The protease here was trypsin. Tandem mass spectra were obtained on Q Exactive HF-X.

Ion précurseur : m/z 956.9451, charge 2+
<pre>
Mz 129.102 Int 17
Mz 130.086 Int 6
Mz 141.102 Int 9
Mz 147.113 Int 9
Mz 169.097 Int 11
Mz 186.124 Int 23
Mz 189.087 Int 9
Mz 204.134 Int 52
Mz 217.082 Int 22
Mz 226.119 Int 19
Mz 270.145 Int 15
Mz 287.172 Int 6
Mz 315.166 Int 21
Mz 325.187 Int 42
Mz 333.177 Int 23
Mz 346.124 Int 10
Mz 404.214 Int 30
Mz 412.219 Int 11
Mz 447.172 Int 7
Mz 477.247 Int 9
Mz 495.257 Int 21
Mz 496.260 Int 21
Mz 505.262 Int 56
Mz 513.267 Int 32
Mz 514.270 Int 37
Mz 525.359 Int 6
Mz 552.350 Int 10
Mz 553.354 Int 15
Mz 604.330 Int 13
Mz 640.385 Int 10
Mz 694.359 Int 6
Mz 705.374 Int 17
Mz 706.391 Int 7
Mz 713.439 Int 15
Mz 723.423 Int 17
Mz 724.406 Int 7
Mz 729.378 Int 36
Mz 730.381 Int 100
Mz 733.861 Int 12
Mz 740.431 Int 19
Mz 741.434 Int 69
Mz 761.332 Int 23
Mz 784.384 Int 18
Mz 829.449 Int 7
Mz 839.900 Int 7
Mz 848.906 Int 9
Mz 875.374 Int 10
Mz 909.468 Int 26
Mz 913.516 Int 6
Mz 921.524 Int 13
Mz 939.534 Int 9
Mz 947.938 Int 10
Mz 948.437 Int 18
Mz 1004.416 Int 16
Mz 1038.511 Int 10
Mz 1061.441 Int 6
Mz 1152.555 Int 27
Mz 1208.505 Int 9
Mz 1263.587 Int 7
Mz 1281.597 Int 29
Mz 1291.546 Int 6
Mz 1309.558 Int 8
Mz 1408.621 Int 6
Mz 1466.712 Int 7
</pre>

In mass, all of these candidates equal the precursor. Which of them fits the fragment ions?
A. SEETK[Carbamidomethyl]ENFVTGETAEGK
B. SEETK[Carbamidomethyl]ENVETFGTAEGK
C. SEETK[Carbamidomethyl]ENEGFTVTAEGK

C

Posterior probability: 0.90
What each peak is: y_5 505.262; y_2 204.134; y_4 404.214; y_12 1281.597; y_11 1152.555; y_9 909.468; y_3 333.177; b_6 761.332; y_2-H2O 186.124; b_2 217.082; y_3-H2O 315.166; parent-NH3^2+ 948.437; y_14^2+ 784.384; y_1-H2O 129.102; y_7 705.374; b_8 1004.416; y_6 604.330; y_13^2+ 733.861; parent-H2O^2+ 947.938; b_7 875.374; y_10 1038.511; b_3 346.124; y_1 147.113; b_10 1208.505; a_2 189.087; y_15^2+ 848.906; b_11 1309.558; y_15-H2O^2+ 839.900; y_13 1466.712; y_12-H2O 1263.587; b_4 447.172; y_1-NH3 130.086; b_11-H2O 1291.546; TK[Carbamidomethyl] internal 287.172; b_12 1408.621; b_9 1061.441